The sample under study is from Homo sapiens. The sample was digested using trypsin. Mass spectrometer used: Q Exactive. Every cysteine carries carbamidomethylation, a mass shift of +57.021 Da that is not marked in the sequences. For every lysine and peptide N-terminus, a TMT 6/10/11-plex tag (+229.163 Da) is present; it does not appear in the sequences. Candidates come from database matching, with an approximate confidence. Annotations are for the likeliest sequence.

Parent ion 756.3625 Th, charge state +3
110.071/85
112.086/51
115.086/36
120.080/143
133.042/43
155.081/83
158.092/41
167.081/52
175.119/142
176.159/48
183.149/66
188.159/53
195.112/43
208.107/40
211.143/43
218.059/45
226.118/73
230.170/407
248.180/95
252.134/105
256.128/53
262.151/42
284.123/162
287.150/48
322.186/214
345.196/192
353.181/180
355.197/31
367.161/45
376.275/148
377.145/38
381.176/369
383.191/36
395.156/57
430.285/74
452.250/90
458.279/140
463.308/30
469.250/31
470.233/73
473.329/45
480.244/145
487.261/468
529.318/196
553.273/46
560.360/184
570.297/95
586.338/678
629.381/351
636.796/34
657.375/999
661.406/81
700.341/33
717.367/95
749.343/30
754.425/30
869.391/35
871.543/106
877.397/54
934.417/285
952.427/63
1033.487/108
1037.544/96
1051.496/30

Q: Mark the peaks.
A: y1 = 175.119, y2 = 262.151, y4 = 487.261, b1 = 345.196, b2 = 458.279, b3 = 529.318, b4 = 586.338, b5 = 657.375, b6 = 754.425, b9 = 1037.544, y1-17 = 158.092, y4-18 = 469.250, y4-17 = 470.233, y5-98 = 570.297, y6-98 = 717.367, y7-98 = 877.397, y8-98 = 934.417, y9-98 = 1033.487, a2 = 430.285, a5 = 629.381, int(PG) = 155.081, int(PP) = 195.112, int(GC) = 218.059, int(PQ) = 226.118, int(PPG) = 252.134, int(PGE) = 284.123, int(PPGE) = 381.176, int(PGEV) = 383.191, int(PPGEV) = 480.244, Imm-R-17 = 112.086, Imm-F = 120.080, Imm-C(cam) = 133.042, intact tag = 230.170

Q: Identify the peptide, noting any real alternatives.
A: DLAGAPPGEVVGCFT[Phospho]PQSR
How sure: almost certain

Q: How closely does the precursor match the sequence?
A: The mass error is 0.0 ppm, as the calculated m/z is 756.3625.

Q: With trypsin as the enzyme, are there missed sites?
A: Missed sites: 0.

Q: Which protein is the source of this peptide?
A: Plakophilin-3 (PKP3, Q9Y446), residues 557 to 575.